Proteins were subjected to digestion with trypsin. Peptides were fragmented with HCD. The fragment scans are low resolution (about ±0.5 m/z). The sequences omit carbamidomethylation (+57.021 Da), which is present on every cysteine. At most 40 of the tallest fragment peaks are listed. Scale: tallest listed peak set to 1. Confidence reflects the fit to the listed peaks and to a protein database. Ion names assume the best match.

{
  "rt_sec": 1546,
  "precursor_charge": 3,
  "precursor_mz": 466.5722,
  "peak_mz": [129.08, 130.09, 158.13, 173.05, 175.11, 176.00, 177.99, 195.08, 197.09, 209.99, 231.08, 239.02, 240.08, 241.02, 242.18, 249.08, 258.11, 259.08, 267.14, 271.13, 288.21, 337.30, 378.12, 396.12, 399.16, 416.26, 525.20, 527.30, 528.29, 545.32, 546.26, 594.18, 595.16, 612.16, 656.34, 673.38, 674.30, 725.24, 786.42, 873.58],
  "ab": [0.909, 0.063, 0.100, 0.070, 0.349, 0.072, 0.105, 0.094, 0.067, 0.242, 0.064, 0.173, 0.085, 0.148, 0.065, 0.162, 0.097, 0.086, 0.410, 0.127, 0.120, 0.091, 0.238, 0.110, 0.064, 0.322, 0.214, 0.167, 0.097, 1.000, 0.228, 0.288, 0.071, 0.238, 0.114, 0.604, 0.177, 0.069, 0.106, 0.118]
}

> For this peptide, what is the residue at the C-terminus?
Residue: arginine (R).

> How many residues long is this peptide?
The peptide is 11 residues long.

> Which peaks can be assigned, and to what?
- 175.11: y1
- 288.21: y2
- 416.26: y3
- 545.32: y4
- 673.38: y5
- 337.30: y5++
- 786.42: y6
- 873.58: y7
- 267.14: b2
- 396.12: b3
- 525.20: b4
- 725.24: b6
- 158.13: y1-NH3
- 271.13: y2-NH3
- 399.16: y3-NH3
- 527.30: y4-H2O
- 656.34: y5-NH3
- 249.08: b2-H2O
- 594.18: b5-H2O
- 239.02: a2
- 378.12: b3-H2O or y9+++
- 612.16: b5 or b10++
- 546.26: y4 M+1
- 595.16: b5-H2O M+1
- 674.30: y5 M+1

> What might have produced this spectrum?
1. HEEESLKEQLR (near certain, 99%)

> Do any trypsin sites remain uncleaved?
Count: 1. Location: after K7.